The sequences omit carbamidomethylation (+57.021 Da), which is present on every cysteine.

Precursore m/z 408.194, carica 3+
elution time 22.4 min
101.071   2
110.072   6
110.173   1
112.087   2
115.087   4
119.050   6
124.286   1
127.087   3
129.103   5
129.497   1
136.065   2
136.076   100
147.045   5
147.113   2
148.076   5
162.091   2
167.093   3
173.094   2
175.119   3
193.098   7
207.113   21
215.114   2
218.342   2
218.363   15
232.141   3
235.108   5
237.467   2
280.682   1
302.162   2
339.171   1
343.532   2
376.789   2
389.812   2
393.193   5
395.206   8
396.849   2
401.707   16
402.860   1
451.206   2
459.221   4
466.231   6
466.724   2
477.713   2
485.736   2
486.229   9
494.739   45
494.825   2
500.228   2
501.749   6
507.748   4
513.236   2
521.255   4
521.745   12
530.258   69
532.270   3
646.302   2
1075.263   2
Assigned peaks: nothing assigned
Candidate: no peptide assigned
Neutral mass: 1221.560 Da

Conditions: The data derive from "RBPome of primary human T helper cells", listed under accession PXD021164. This one is from Homo sapiens. Conditions of this sample: material: CD4+ T helper cells (TH0 culture); treatment: UV crosslinking; extract: oligo-dT RNA interactome capture eluate, RNase treated. Proteins were subjected to digestion with trypsin. The spectra come from Q Exactive HF, and fragmentation was by HCD.